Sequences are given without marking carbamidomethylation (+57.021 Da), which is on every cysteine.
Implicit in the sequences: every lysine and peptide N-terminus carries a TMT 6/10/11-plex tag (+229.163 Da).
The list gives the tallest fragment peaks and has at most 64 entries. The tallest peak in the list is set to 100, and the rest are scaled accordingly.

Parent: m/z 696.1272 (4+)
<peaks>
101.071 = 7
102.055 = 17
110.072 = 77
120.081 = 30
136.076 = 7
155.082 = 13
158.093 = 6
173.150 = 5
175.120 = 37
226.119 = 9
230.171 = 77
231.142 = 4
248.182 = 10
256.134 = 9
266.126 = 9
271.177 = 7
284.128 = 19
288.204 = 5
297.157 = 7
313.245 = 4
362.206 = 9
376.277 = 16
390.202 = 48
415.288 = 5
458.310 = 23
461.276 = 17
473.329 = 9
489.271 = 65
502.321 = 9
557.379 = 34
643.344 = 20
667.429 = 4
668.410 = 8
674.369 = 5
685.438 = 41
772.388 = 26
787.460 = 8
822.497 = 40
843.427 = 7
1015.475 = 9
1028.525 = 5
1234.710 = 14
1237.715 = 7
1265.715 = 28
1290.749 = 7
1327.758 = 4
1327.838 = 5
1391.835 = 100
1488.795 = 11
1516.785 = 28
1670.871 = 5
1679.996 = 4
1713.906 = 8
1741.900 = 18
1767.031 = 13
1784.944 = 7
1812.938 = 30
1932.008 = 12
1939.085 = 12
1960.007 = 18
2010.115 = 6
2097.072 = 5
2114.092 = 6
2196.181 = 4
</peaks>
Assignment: CVPGEAGDSGKPGAAFHQVGLLR (prob. 0.99)
Modified residues: only the fixed ones
Elemental formula: C116[13C]8H199N33[15N]2O35S
Precursor mass error: -0.0 ppm
Bonds covered: 18 of 22
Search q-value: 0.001
Protein: tRNA-specific adenosine deaminase 1 (ADAT1, Q9BUB4)
Observed mass: 2780.480 Da
Order not fixed by the main ion series: G7-D8, G10-K11, P12-G13, G20-L21
Annotated peaks:
<peaks>
101.071 = 7 [imm(Q)]
102.055 = 17 [imm(E)]
110.072 = 77 [imm(H)]
120.081 = 30 [imm(F)]
136.076 = 7 [none]
155.082 = 13 [internal PG]
158.093 = 6 [y1-NH3]
173.150 = 5 [none]
175.120 = 37 [y1]
226.119 = 9 [internal PGA]
230.171 = 77 [cleaved tag]
231.142 = 4 [none]
248.182 = 10 [none]
256.134 = 9 [none]
266.126 = 9 [internal HQ]
271.177 = 7 [y2-NH3]
284.128 = 19 [internal PGE]
288.204 = 5 [y2]
297.157 = 7 [internal PGAA]
313.245 = 4 [none]
362.206 = 9 [a1]
376.277 = 16 [none]
390.202 = 48 [b1]
415.288 = 5 [internal GK]
458.310 = 23 [y4]
461.276 = 17 [a2]
473.329 = 9 [none]
489.271 = 65 [b2]
502.321 = 9 [internal SGK]
557.379 = 34 [y5]
643.344 = 20 [b4]
667.429 = 4 [none]
668.410 = 8 [y6-NH3]
674.369 = 5 [none]
685.438 = 41 [y6]
772.388 = 26 [b5]
787.460 = 8 [none]
822.497 = 40 [y7]
843.427 = 7 [b6]
1015.475 = 9 [b8]
1028.525 = 5 [none]
1234.710 = 14 [none]
1237.715 = 7 [none]
1265.715 = 28 [y12]
1290.749 = 7 [none]
1327.758 = 4 [none]
1327.838 = 5 [none]
1391.835 = 100 [none]
1488.795 = 11 [a11]
1516.785 = 28 [b11]
1670.871 = 5 [b13]
1679.996 = 4 [y14]
1713.906 = 8 [a14]
1741.900 = 18 [b14]
1767.031 = 13 [y15]
1784.944 = 7 [a15]
1812.938 = 30 [b15]
1932.008 = 12 [a16]
1939.085 = 12 [y17]
1960.007 = 18 [b16]
2010.115 = 6 [y18]
2097.072 = 5 [b17]
2114.092 = 6 [none]
2196.181 = 4 [y20]
</peaks>

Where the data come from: The sample was taken from Homo sapiens. Recorded for this sample: strain: iPSC line with NKX2-1 GFP and SFTPC tdTomato reporters; material: iPSC-derived alveolar epithelial type 2 cells; genotype: doxycycline-inducible KRAS G12D in AAVS1; extract: whole proteome; tmt mix: doxycycline vs vehicle. Peptides were produced with trypsin as the protease. The data come from Q Exactive HF-X. Charge deconvolution was applied to those fragments whose charge was readable.